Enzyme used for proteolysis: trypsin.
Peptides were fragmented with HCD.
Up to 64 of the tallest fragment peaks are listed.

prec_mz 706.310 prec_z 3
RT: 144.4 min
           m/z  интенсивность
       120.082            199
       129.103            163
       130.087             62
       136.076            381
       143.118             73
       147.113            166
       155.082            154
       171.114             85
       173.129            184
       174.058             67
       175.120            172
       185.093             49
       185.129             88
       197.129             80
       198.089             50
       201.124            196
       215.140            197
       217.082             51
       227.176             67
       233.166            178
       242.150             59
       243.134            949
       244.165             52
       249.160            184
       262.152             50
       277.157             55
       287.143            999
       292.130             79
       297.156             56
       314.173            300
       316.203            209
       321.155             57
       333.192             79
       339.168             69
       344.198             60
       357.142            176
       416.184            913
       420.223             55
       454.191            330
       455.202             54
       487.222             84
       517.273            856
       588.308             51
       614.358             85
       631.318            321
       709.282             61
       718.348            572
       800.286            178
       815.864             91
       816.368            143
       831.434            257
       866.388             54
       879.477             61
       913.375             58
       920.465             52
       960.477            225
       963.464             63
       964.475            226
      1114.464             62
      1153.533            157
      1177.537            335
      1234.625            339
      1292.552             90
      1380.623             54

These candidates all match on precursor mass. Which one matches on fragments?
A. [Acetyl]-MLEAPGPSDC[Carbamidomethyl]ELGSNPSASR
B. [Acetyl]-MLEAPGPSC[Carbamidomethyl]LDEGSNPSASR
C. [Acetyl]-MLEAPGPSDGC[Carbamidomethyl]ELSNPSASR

The answer is C. Matched fragment ions of the b and y series: 14 for A, 13 for B and 16 for C.

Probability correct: 0.90
Peaks accounted for:
  155.08 internal PG
  173.13 internal LS-CO
  174.06 b1
  175.12 y1
  185.09 internal PS
  201.12 internal LS
  215.14 internal LE-CO
  243.13 internal LE
  262.15 y2
  287.14 b2
  314.17 internal LEA
  333.19 y3
  339.17 internal PGPS
  357.14 internal GPSD
  416.18 b3
  420.22 y4
  454.19 internal PGPSD
  487.22 b4
  517.27 y5
  631.32 y6
  718.35 y7
  815.86 y16^2+
  816.37 y16^2+ M+1
  831.43 y8
  960.48 y9
  1177.54 y11
  1292.55 y12